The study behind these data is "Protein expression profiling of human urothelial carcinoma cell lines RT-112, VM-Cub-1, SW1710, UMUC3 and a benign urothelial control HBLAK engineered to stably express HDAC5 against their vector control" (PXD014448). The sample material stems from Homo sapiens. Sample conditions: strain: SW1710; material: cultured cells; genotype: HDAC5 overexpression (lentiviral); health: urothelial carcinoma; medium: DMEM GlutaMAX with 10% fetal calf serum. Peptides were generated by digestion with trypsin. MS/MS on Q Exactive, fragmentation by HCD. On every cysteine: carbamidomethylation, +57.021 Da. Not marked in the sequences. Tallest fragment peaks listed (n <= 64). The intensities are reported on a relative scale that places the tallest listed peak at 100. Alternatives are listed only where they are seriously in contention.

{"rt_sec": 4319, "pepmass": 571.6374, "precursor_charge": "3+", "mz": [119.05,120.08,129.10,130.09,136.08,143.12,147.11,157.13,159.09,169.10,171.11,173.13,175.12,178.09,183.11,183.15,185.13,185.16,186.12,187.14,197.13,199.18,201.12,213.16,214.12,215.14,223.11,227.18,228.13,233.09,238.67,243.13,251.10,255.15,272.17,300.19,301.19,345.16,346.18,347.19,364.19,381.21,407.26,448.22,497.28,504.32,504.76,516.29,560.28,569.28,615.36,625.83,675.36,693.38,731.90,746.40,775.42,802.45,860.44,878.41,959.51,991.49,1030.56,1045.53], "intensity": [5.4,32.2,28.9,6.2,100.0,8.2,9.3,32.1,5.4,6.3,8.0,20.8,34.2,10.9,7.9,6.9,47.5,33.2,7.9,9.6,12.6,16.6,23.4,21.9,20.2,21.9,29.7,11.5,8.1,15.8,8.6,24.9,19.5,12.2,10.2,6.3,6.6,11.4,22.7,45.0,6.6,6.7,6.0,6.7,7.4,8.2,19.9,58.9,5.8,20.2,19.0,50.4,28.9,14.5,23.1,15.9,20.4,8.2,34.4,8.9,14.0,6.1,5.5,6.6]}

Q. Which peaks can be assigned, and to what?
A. [(136.08, "Imm-Y"), (625.83, "y11++"), (347.19, "y6++"), (175.12, "y1"), (185.16, "internal LV-CO"), (120.08, "Imm-F"), (223.11, "a2"), (675.36, "y12++"), (243.13, "internal LE"), (201.12, "internal SL"), (731.90, "y13++"), (346.18, "b3-H2O"), (215.14, "internal LE-CO"), (213.16, "internal LV"), (173.13, "internal SL-CO"), (775.42, "y14++"), (569.28, "y10++"), (504.76, "y9++"), (251.10, "b2"), (233.09, "b2-H2O"), (693.38, "y6"), (878.41, "y8-NH3"), (183.11, "internal SL-H2O"), (448.22, "y8++"), (364.19, "b3"), (300.19, "internal SLV"), (991.49, "y9-NH3"), (560.28, "y10-H2O++")]

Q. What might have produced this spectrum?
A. YSLVLELSDSGAFRR - very high, 99%

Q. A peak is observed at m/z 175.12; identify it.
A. m/z 175.12 is y1: the last residue (R), charge 1+.

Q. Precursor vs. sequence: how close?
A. A theoretical m/z of 571.6371 puts the error at +0.6 ppm.

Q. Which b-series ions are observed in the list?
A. b2 and b3.

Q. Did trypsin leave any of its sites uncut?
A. 1, on the C-terminal side of R14.